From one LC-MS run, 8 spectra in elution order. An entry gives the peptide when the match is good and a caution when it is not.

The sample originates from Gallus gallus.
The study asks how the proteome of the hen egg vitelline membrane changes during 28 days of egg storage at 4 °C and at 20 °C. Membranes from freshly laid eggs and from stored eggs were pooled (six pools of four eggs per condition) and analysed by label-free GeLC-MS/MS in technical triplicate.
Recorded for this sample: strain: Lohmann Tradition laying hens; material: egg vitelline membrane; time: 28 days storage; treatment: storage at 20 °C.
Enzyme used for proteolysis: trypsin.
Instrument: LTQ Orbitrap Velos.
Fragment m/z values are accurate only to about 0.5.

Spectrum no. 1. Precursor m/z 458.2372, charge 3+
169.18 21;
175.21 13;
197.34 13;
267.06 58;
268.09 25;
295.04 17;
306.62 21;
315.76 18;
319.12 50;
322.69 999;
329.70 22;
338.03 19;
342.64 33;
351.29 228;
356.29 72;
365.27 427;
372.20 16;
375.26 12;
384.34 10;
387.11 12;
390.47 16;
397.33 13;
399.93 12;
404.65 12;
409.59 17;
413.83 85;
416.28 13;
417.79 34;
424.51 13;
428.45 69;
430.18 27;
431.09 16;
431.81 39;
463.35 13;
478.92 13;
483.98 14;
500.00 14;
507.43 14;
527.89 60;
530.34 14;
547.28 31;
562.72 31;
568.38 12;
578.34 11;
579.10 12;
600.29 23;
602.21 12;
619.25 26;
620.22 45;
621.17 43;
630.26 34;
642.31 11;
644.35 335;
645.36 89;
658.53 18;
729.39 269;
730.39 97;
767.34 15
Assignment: ARN(deam)TWVPVEGSR
Confidence: 90%
Close rivals: none in contention
Elemental formula: C59H93N19O19
Calculated monoisotopic mass: 1371.6895 Da
Precursor error: +0.2 ppm
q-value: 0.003
Interpreted peaks: {"y3": 319.12, "y5": 547.28, "y6": 644.35, "y6^2": 322.69, "b5": 630.26, "b6": 729.39, "b6^2": 365.27, "b7^2": 413.83, "b9^2": 527.89, "y4-18": 430.18, "b6-18^2": 356.29, "y6+i": 645.36, "b6+i": 730.39}

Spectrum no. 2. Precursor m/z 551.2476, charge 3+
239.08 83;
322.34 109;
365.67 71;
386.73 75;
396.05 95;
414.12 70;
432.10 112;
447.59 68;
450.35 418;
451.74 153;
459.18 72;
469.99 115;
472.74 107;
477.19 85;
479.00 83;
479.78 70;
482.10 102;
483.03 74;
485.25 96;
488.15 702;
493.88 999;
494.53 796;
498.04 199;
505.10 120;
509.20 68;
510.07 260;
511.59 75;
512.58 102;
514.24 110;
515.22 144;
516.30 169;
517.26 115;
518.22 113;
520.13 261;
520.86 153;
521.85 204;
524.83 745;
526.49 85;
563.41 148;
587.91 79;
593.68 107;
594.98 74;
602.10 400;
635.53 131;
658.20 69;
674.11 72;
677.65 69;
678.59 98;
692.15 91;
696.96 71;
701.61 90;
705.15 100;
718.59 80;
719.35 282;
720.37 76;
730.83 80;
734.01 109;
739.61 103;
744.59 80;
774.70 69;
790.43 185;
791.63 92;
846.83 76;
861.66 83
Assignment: SQ(deam)GGGDDTAANNIQFR
Confidence: 85%
Close rivals: none in contention
Elemental formula: C66H102N22O28
Calculated monoisotopic mass: 1650.7234 Da
Precursor error: -1.5 ppm
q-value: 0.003
Interpreted peaks: {"y2": 322.34, "y3": 450.35, "y4": 563.41, "y14^2": 718.59, "b8": 719.35, "b9": 790.43, "b11^2": 488.15, "b13^2": 602.10, "b15^2": 739.61, "b6-18": 485.25, "b9-18^2": 386.73, "b8+i": 720.37}

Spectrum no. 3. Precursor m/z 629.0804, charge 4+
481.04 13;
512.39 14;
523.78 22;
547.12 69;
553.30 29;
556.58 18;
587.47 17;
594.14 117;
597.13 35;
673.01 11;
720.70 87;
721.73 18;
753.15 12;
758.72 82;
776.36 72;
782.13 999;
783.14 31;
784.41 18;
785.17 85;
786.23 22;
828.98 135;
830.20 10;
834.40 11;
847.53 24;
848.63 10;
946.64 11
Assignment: AVAGSH(cam)PVAVQC(cam)QEAQLVVTVHR
Confidence: 35%
Close rivals: none in contention
Interpreted peaks: {"y12^2": 720.70, "b9": 847.53, "b15^2 or y21^3": 782.13, "b9+i": 848.63}

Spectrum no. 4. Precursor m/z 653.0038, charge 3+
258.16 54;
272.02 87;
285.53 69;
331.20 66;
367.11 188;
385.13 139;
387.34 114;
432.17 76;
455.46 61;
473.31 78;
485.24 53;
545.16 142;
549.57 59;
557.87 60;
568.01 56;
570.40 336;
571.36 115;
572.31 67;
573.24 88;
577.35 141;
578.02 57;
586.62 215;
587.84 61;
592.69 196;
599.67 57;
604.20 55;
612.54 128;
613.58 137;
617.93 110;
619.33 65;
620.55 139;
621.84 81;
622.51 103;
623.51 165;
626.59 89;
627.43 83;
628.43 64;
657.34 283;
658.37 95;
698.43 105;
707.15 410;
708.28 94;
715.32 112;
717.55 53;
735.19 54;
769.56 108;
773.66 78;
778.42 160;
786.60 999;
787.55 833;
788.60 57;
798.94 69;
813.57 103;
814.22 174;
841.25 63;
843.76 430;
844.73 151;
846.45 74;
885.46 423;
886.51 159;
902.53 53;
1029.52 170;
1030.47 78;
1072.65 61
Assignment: C(pyrocam)KIC(cam)GLQTKVESPQGLR
Confidence: 75%
Close rivals: none in contention
Interpreted peaks: {"y4": 473.31, "y5": 570.40, "y6": 657.34, "y8": 885.46, "y10^2": 557.87, "y11^2": 621.84, "y13^2": 707.15, "y15^2": 843.76, "b2": 272.02, "b3": 385.13, "b4": 545.16, "b6": 715.32, "b9": 1072.65, "b10^2": 586.62, "b3-18": 367.11, "b10-18^2": 577.35, "y14^2 or y7": 786.60, "y5+i": 571.36, "y6+i": 658.37, "y8+i": 886.51}

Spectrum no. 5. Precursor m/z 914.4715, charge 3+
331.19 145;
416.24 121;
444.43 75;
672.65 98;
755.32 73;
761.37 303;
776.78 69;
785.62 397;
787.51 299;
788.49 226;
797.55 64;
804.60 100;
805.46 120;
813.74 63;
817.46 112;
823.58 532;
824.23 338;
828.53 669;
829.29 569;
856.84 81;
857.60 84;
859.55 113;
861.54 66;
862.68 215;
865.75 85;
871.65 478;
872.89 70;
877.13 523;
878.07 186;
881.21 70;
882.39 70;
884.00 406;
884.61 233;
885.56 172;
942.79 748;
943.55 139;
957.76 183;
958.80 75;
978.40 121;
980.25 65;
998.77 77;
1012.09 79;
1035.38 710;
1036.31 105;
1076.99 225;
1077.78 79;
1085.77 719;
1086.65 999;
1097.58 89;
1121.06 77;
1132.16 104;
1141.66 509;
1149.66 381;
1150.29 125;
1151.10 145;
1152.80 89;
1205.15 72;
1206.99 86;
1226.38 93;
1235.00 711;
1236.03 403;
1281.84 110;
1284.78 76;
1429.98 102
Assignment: IC(cam)GLQTK(cam)VESPQGLRDDTALNNVR
Confidence: 85%
Close rivals: IC(cam)GLQTKVE(cam)SPQGLRDDTALNNVR 5%
The peaks do not settle the modification site.
Elemental formula: C113H193N37O40S
Calculated monoisotopic mass: 2740.3926 Da
Precursor error: +0.0 ppm
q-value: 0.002
Interpreted peaks (top candidate): {"y7": 787.51, "y12^2": 672.65, "y15^2": 828.53, "y17^2": 942.79, "y18^2": 1035.38, "y19^2": 1085.77, "y20^2": 1149.66, "y21^3": 804.60, "y23^3": 877.13, "b3": 331.19, "b4": 444.43, "b8": 957.76, "b9": 1086.65, "b17^2": 978.40, "b20^2": 1121.06, "b23^3": 856.84, "a4": 416.24, "b22^3 or y22^3": 823.58, "y22^2 or b22^2": 1235.00, "b8+i": 958.80}

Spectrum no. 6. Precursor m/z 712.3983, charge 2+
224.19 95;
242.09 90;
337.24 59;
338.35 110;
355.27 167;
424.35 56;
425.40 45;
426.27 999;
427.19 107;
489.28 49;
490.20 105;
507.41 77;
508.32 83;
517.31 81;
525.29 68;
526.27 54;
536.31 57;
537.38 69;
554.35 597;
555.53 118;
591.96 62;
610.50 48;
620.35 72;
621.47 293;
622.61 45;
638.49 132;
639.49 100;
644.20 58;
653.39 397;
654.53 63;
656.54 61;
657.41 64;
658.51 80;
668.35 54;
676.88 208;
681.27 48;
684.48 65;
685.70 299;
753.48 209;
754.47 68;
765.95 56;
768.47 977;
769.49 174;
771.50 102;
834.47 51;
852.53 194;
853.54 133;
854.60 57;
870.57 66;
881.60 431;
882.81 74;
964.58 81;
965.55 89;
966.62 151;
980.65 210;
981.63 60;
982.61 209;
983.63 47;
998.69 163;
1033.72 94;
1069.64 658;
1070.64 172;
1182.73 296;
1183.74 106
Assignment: QLISTIDVQPGPR
Confidence: 99%
Close rivals: none in contention
Elemental formula: C62H106N18O20
Calculated monoisotopic mass: 1422.7831 Da
Precursor error: -0.7 ppm
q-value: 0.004
Interpreted peaks: {"y4": 426.27, "y5": 554.35, "y6": 653.39, "y7": 768.47, "y8": 881.60, "y9": 982.61, "y10": 1069.64, "y11": 1182.73, "y11^2": 591.96, "b2": 242.09, "b3": 355.27, "b6": 656.54, "b7": 771.50, "b8": 870.57, "b9": 998.69, "y5-18": 536.31, "y5-17": 537.38, "y9-18": 964.58, "y9-17": 965.55, "b2-18": 224.19, "b3-18": 337.24, "b3-17": 338.35, "b4-18": 424.35, "b5-18": 525.29, "b6-18": 638.49, "b7-18": 753.48, "b8-18": 852.53, "b9-18": 980.65, "y4+i": 427.19, "y5+i": 555.53, "y6+i": 654.53, "y7+i": 769.49, "y9+i": 983.63, "y10+i": 1070.64, "y11+i": 1183.74}

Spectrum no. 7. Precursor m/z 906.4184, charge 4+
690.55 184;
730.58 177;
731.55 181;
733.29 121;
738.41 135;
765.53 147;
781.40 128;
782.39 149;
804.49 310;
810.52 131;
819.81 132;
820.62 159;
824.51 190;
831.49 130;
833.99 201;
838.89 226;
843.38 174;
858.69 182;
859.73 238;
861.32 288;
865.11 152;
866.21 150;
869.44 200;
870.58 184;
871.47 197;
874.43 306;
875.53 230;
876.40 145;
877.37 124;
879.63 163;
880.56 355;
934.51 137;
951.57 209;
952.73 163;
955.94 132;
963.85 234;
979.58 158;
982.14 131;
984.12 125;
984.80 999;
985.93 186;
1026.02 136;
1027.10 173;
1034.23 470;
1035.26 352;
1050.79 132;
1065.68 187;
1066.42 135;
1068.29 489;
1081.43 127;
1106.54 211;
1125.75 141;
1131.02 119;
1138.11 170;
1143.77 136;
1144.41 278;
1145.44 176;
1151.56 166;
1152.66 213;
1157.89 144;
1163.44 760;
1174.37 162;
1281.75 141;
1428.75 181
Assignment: HGLDNYRGYSLGNW(diox)VC(cam)AAKFESNFNTQATNR
Confidence: 35%
Close rivals: none in contention
Interpreted peaks: {"y6": 690.55, "y7": 804.49, "y8": 951.57, "y9": 1065.68, "y10": 1152.66, "y11": 1281.75, "y12": 1428.75, "y17^2": 979.58, "y20^2": 1174.37, "b18^2": 1034.23, "y8-17": 934.51, "y8+i": 952.73}

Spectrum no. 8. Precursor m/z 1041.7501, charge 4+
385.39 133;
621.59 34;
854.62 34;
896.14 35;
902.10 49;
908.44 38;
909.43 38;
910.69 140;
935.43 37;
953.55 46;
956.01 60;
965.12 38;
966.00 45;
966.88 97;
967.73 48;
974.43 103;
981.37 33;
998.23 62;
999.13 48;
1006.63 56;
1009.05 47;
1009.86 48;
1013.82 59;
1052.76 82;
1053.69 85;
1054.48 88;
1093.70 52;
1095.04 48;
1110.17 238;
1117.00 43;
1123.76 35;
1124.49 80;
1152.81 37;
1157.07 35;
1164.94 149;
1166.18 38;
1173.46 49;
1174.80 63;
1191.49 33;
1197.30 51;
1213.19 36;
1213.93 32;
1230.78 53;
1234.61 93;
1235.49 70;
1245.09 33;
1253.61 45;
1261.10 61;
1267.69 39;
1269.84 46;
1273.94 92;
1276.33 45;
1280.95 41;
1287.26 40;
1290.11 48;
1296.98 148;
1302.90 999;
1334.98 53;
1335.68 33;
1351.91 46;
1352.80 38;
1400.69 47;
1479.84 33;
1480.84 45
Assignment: LM(ox)SDDW(diox)STERPFTGFQLGDILNIQAEVSTENHVPLR
Confidence: 30%
Close rivals: none in contention
Interpreted peaks: {"y3": 385.39, "y13": 1479.84, "y16^2": 910.69, "y17^2": 966.88, "y32^3": 1234.61, "y9 or y19^2": 1052.76}